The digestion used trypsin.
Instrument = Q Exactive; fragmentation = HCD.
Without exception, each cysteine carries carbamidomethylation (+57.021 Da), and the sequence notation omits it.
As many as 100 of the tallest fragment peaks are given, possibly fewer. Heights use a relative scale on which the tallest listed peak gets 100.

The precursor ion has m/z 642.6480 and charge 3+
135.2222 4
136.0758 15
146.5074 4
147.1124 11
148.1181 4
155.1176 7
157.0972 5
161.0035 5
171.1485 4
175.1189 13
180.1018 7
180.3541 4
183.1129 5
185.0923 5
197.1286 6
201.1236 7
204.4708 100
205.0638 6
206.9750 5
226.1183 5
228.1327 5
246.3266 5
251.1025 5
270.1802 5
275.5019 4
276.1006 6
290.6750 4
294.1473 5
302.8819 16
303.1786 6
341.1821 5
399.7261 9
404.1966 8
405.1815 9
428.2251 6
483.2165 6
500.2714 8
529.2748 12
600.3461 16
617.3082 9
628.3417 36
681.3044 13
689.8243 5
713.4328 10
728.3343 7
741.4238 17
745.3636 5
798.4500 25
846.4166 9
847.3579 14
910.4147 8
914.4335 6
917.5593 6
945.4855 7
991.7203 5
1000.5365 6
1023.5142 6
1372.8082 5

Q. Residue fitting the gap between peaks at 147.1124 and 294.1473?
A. The interval measures 147.0349 and matches methionine (M) with oxidation, residue mass 147.0354.

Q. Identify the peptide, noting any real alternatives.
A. RVGDTVLGM(ox)ATQCVQM(ox)K, probability 99%

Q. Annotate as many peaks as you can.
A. y1 = 147.1124, y2 = 294.1473, y5 = 681.3044, y6^2 = 405.1815, y7 = 910.4147, b4 = 428.2251, b5 = 529.2748, b6 = 628.3417, b7 = 741.4238, b8 = 798.4500, b8^2 = 399.7261, b9 = 945.4855, y3-H2O = 404.1966, y5-CH4SO = 617.3082, y6-CH4SO = 745.3636, y7-CH4SO = 846.4166, a6 = 600.3461, a7 = 713.4328, int. VLG = 270.1802, int. GM(ox)A = 276.1006

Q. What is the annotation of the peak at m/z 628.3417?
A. Peak m/z 628.3417 -> b6: the first 6 residues (RVGDTV), charge 1+.